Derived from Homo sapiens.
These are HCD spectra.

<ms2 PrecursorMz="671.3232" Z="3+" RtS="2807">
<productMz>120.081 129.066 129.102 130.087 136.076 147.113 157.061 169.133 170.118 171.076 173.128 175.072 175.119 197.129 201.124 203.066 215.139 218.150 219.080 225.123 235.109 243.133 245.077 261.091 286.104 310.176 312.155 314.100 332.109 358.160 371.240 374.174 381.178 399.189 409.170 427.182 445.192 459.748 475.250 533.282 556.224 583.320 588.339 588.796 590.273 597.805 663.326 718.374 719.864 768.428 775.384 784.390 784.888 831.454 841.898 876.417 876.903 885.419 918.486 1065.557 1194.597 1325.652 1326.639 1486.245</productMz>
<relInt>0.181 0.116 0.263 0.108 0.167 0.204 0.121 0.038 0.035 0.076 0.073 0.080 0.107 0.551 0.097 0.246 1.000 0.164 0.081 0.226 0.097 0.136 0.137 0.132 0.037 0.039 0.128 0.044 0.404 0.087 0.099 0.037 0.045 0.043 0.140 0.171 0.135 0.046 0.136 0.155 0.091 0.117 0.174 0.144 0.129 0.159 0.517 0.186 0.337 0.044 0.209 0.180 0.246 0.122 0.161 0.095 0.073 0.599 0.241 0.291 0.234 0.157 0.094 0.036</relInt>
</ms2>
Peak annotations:
ion	m/z
F immonium	120.081
y1-H2O	129.102
y1-NH3	130.087
y1	147.113
internal-SD-CO	175.072
y2-NH3	201.124
internal-SD	203.066
a2	215.139
y2	218.150
b2-H2O	225.123
internal-FS	235.109
b2	243.133
internal-DE	245.077
internal-ME	261.091
b3-H2O	312.155
internal-SDE-H2O	314.100
internal-SDE	332.109
internal-DEL	358.160
internal-ELM	374.174
b4-H2O	427.182
b4	445.192
y8(2+)	459.748
y4	475.250
y9(2+)	533.282
b5-H2O	556.224
y10-H2O(2+)	588.796
y5	590.273
y10(2+)	597.805
y11(2+)	663.326
y6	718.374
y12(2+)	719.864
y13-H2O(2+)	775.384
y13(2+)	784.390
y13(2+) iso1	784.888
y7	831.454
y14(2+)	841.898
y15-H2O(2+)	876.417
y15-NH3(2+)	876.903
y15(2+)	885.419
y8	918.486
y9	1065.557
y10	1194.597
y11	1325.652
Possible sequences: {"EISDELMEFSLKDQEAK": "almost certain, 99%"}
Elemental formula: C86H138N20O33S
Mass error: +1.1 ppm
Explained intensity: 79%
Cleavages seen: 14 of 16
Protein: M-phase inducer phosphatase 3 (CDC25C, P30307)
Organism: Homo sapiens